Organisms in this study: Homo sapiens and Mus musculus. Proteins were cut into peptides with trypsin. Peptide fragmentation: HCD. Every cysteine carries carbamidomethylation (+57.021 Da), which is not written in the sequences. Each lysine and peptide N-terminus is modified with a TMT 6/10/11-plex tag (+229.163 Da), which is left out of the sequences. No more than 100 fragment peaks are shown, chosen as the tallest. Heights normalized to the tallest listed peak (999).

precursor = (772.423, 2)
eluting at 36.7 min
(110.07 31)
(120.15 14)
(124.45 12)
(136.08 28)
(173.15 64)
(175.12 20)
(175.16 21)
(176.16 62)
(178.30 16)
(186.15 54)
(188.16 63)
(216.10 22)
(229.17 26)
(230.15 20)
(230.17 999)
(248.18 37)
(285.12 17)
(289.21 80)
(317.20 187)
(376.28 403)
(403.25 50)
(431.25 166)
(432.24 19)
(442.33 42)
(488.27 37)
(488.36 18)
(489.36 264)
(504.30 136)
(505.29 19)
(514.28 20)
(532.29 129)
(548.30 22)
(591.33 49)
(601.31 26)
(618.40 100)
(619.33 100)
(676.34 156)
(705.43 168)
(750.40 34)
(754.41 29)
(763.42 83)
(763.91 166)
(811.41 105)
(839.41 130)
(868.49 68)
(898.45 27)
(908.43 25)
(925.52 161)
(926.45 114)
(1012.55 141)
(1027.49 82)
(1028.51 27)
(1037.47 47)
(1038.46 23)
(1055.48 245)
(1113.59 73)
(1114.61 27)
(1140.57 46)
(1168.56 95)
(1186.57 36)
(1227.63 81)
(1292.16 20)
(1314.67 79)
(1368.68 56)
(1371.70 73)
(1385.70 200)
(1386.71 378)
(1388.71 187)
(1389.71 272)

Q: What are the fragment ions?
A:
  136.08 immonium Y
  216.10 internal NT
  230.17 cleaved tag
  289.21 a1
  317.20 b1
  376.28 y1
  403.25 a2
  431.25 b2
  489.36 y2
  504.30 a3
  514.28 b3-H2O
  532.29 b3
  548.30 y8-H2O++
  591.33 a4
  601.31 b4-H2O
  618.40 y3
  619.33 b4
  676.34 b5
  705.43 y4
  763.42 prec-H2O++
  763.91 prec-NH3++
  811.41 a6
  839.41 b6
  868.49 y5
  908.43 b7-H2O
  925.52 y6
  926.45 b7
  1012.55 y7
  1027.49 a8
  1037.47 b8-H2O
  1038.46 b8-NH3
  1055.48 b8
  1113.59 y8
  1140.57 a9
  1168.56 b9
  1227.63 y9

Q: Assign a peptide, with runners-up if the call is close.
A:
1) SNTSGYSELK 0.99

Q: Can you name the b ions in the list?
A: b1, b2, b3, b4, b5, b6, b7, b8 and b9.

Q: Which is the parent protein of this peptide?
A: E3 ubiquitin-protein ligase TRIP12 (Trip12, G5E870, Mus musculus), residues 839 to 848.

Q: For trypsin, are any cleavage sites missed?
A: No missed sites.

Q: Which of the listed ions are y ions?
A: y1, y2, y3, y4, y5, y6, y7, y8 and y9.